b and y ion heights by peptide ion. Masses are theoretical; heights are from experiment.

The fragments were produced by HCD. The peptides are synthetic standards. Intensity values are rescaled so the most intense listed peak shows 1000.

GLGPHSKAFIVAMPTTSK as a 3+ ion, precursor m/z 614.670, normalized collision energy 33
147.113 <134> [y1]
171.113 <184> [b2]
228.134 <40> [b3]
234.145 <87> [y2]
267.150 <85> [y5^2]
325.187 <30> [b4]
335.193 <179> [y3]
436.240 <80> [y4]
448.243 <159> [b9^2]
462.246 <45> [b5]
504.785 <162> [b10^2]
533.293 <1000> [y5]
549.278 <86> [b6]
554.319 <41> [b11^2]
664.333 <334> [y6]
677.373 <109> [b7]
735.371 <675> [y7]
748.410 <161> [b8]
834.439 <540> [y8]
836.448 <39> [y16^2]
895.478 <286> [b9]
947.523 <28> [y9]
1008.562 <141> [b10]
1107.631 <32> [b11]

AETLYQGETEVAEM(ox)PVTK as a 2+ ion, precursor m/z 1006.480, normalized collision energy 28
147.113 <65> [y1]
201.087 <131> [b2]
248.160 <179> [y2]
302.135 <449> [b3]
415.219 <276> [b4]
444.282 <571> [y4]
578.282 <192> [b5]
591.317 <130> [y5]
706.341 <93> [b6]
720.360 <152> [y6]
763.362 <100> [b7]
791.397 <419> [y7]
890.465 <195> [y8]
892.405 <86> [b8]
1019.508 <192> [y9]
1120.555 <327> [y10]
1306.620 <1000> [y12]
1434.678 <448> [y13]
1597.741 <196> [y14]

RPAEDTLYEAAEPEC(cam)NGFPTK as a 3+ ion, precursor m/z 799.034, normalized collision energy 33
147.113 <143> [y1]
248.160 <149> [y2]
254.161 <38> [b2]
345.213 <642> [y3]
392.203 <51> [b7^2]
454.241 <37> [b4]
473.735 <237> [b8^2]
525.240 <417> [y9^2]
538.256 <406> [b9^2]
549.303 <171> [y5]
569.268 <136> [b5]
573.775 <192> [b10^2]
609.293 <35> [b11^2]
663.346 <84> [y6]
670.315 <273> [b6]
673.815 <40> [b12^2]
783.400 <917> [b7]
823.377 <201> [y7]
946.463 <349> [b8]
952.410 <99> [b17^2]
952.419 <99> [y8]
1049.472 <1000> [y9]
1075.505 <489> [b9]
1146.543 <193> [b10]
1178.515 <90> [y10]
1217.580 <131> [b11]
1249.552 <104> [y11]
1320.589 <47> [y12]
1346.622 <322> [b12]

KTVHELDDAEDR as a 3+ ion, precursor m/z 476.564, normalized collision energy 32
175.119 <408> [y1]
230.150 <17> [b2]
233.642 <121> [b4^2]
245.616 <16> [y4^2]
290.146 <467> [y2]
298.164 <181> [b5^2]
329.218 <24> [b3]
354.706 <59> [b6^2]
412.219 <79> [b7^2]
417.185 <9> [y7^2]
419.188 <350> [y3]
466.277 <289> [b4]
469.733 <73> [b8^2]
490.226 <748> [y4]
505.251 <24> [b9^2]
550.236 <669> [y9^2]
569.772 <10> [b10^2]
595.320 <182> [b5]
599.770 <62> [y10^2]
605.253 <726> [y5]
627.286 <8> [b11^2]
650.294 <201> [y11^2]
708.404 <25> [b6]
720.279 <1000> [y6]
823.431 <20> [b7]
833.364 <536> [y7]
938.458 <31> [b8]
962.406 <329> [y8]
1009.495 <13> [b9]
1099.465 <80> [y9]

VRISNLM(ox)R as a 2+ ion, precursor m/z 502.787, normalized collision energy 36
175.119 <1000> [y1]
256.177 <315> [b2]
285.672 <28> [b5^2]
456.293 <94> [b4]
570.336 <766> [b5]
636.313 <98> [y5]
683.420 <578> [b6]
749.397 <213> [y6]
830.455 <41> [b7]

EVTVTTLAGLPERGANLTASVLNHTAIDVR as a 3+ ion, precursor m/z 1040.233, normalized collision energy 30
175.119 <149> [y1]
229.118 <143> [b2]
274.187 <1000> [y2]
330.166 <228> [b3]
429.234 <71> [b4]
519.788 <85> [y9^2]
530.282 <76> [b5]
573.336 <54> [y5]
674.383 <149> [y6]
811.442 <126> [y7]
812.444 <84> [y15^2]
925.485 <194> [y8]
1038.569 <203> [y9]
1067.572 <396> [y20^2]
1152.625 <588> [y22^2]
1188.143 <516> [y23^2]
1224.670 <108> [y11]
1244.685 <317> [y24^2]
1273.682 <75> [b25^2]
1295.209 <236> [y25^2]
1295.707 <380> [y12]
1345.733 <381> [y26^2]
1396.754 <101> [y13]
1423.256 <237> [b28^2]
1445.791 <117> [y28^2]

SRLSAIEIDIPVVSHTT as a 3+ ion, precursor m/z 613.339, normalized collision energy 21
120.066 <6> [y1]
221.113 <11> [y2]
314.692 <5> [b6^2]
370.701 <674> [y7^2]
379.214 <67> [b7^2]
427.243 <61> [y8^2]
435.756 <78> [b8^2]
445.204 <41> [y4]
493.269 <417> [b9^2]
515.294 <31> [b5]
541.298 <23> [y10^2]
544.273 <64> [y5]
549.811 <103> [b10^2]
598.338 <19> [b11^2]
628.378 <90> [b6]
643.341 <45> [y6]
647.872 <6> [b12^2]
697.406 <5> [b13^2]
740.394 <1000> [y7]
741.396 <324> [y14^2]
757.420 <220> [b7]
809.452 <11> [b15^2]
853.478 <43> [y8]
859.975 <13> [b16^2]
870.504 <37> [b8]
968.505 <95> [y9]
985.531 <542> [b9]
1081.589 <19> [y10]
1098.615 <304> [b10]

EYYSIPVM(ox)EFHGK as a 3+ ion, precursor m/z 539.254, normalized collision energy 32
147.113 <113> [y1]
204.134 <60> [y2]
293.113 <47> [b2]
341.193 <66> [y3]
382.673 <47> [y6^2]
432.208 <42> [y7^2]
480.734 <1000> [y8^2]
488.262 <53> [y4]
537.276 <87> [y9^2]
617.304 <72> [y5]
662.324 <14> [y11^2]
863.408 <111> [y7]
960.461 <406> [y8]

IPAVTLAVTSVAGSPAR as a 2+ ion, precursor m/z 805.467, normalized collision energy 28
175.119 <41> [y1]
211.144 <174> [b2]
282.181 <361> [b3]
343.209 <143> [y3]
381.250 <343> [b4]
430.241 <109> [y4]
482.297 <416> [b5]
487.262 <257> [y5]
558.299 <357> [y6]
595.381 <212> [b6]
657.368 <184> [y7]
664.880 <6> [y14^2]
666.419 <292> [b7]
744.400 <399> [y8]
748.925 <314> [y16^2]
765.487 <176> [b8]
845.448 <1000> [y9]
866.535 <41> [b9]
944.516 <791> [y10]
953.567 <15> [b10]
1015.553 <966> [y11]
1052.635 <13> [b11]
1123.672 <29> [b12]
1128.637 <450> [y12]
1180.694 <8> [b13]
1229.685 <794> [y13]
1328.753 <143> [y14]
1399.790 <173> [y15]
1496.843 <28> [y16]

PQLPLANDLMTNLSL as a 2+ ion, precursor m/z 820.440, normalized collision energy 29
132.102 <90> [y1]
219.134 <353> [y2]
226.119 <1000> [b2]
332.218 <63> [y3]
339.203 <870> [b3]
436.255 <68> [b4]
446.261 <13> [y4]
549.340 <248> [b5]
620.377 <326> [b6]
734.420 <125> [b7]
849.446 <526> [b8]
962.531 <424> [b9]
1093.571 <200> [b10]
1194.619 <71> [b11]
1301.677 <29> [y12]
1308.662 <186> [b12]
1421.746 <14> [b13]